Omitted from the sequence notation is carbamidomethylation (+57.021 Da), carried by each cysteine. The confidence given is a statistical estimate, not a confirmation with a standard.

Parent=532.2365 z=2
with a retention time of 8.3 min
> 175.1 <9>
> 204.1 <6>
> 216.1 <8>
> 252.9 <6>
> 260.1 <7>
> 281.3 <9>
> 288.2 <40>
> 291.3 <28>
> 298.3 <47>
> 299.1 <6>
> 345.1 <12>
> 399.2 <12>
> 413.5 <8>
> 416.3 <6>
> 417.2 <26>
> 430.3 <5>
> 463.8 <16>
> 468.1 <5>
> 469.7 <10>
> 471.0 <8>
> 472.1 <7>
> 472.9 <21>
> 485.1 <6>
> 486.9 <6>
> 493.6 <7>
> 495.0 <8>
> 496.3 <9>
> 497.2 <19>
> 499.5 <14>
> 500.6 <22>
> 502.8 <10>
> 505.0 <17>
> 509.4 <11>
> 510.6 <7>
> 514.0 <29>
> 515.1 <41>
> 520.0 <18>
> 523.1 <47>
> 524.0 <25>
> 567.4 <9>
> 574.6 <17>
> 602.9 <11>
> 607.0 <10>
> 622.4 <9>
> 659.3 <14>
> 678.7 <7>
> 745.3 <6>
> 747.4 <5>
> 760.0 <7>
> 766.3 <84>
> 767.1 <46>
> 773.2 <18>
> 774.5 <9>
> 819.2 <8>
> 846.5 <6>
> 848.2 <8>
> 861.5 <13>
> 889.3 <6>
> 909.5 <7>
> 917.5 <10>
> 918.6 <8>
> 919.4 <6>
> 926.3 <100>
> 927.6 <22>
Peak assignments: 216.1 y2-18 | 291.3 y3 | 298.3 b2 | 463.8 y8(2+) | 497.2 b4 | 523.1 p-18(2+) | 567.4 y5 | 745.3 a6 | 766.3 y7 | 773.2 b6 | 889.3 a8 | 909.5 y8-17 | 926.3 y8
Peptide candidates:
1) HCAQFEGSK	0.98
Mods: only the fixed ones; Elemental formula: C44H66N14O15S; Theoretical neutral mass: 1062.4553 Da; Precursor error: +3.0 ppm; From protein: Phosphoribosylamine--glycine ligase (purD, A0ABY6HIW1); Taxon: Acetobacterium wieringae; Order taken from the database: A3-Q4, F5-E6, G7-K9

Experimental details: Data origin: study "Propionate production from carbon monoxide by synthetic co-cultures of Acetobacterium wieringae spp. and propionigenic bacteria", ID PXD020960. Species listed for the study: Acetobacterium wieringae and Anaerotignum neopropionicum DSM 3847. Sample conditions: strain: Acetobacterium wieringae strain JM + Anaerotignum neopropionicum DSM 3847; material: cell pellet; treatment: carbon monoxide with 20 mM acetate; medium: basal medium with 1 mM formate, 0.1 g/L yeast extract, 20 mM acetate, CO/N2/CO2 (50:30:20) headspace; time: day 4; extract: SDS lysate, in-gel trypsin digest; fraction: gel slice 2. Enzymatic digestion was performed using trypsin. The mass spectrometer used was LTQ Orbitrap, with CID as the fragmentation method. Low-resolution MS/MS; allow 0.5 m/z on fragment masses.